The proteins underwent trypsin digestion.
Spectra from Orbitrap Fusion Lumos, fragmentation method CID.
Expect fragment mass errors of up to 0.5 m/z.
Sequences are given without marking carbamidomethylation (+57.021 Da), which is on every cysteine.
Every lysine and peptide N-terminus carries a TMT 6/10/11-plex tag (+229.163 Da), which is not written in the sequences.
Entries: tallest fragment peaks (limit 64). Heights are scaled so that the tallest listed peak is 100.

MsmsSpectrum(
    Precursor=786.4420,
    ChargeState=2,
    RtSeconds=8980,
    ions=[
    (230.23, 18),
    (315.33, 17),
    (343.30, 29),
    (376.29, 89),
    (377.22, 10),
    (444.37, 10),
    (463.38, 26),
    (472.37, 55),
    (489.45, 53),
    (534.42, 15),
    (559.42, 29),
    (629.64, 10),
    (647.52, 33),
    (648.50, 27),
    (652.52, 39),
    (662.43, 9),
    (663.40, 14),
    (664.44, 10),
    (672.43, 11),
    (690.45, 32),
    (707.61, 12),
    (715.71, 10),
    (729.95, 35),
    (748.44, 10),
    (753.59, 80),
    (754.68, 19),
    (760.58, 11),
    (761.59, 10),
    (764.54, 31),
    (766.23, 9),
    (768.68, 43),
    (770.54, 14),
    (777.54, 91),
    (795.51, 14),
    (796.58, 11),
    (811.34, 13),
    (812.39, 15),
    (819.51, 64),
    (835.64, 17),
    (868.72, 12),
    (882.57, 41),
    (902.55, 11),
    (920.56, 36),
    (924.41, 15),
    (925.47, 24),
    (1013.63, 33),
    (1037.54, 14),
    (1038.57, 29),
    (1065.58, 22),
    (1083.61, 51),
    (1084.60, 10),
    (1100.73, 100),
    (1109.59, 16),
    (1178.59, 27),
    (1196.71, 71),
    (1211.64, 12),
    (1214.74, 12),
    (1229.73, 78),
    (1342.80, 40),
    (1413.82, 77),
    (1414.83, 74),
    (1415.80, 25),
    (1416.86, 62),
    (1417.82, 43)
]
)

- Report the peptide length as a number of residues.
  The peptide is 9 residues long.

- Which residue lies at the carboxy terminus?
  K, lysine.

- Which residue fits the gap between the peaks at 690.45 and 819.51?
  A difference of 129.06 is observed; it matches glutamate (E), residue mass 129.04.

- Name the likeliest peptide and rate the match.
  LESMETYLK, near certain, 99%

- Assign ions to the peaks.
  a1+: 315.33
b1+: 343.30
y1+: 376.29
y1+ 13C: 377.22
a2+: 444.37
b2+: 472.37
y2+: 489.45
b3+: 559.42
y3+: 652.52
a4+: 662.43
b4-H2O+: 672.43
b4+: 690.45
y4+: 753.59
y4+ 13C: 754.68
precursor-H2O++: 777.54
b5+: 819.51
y5+: 882.57
b6-H2O+: 902.55
b6+: 920.56
y6+: 1013.63
b7-H2O+: 1065.58
b7+: 1083.61
b7+ 13C: 1084.60
y7+: 1100.73
b8-H2O+: 1178.59
b8+: 1196.71
y8+: 1229.73

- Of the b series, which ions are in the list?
  b1, b2, b3, b4, b5, b6, b7 and b8.

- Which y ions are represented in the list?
  y1, y2, y3, y4, y5, y6, y7 and y8.

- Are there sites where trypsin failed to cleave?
  No missed cleavages.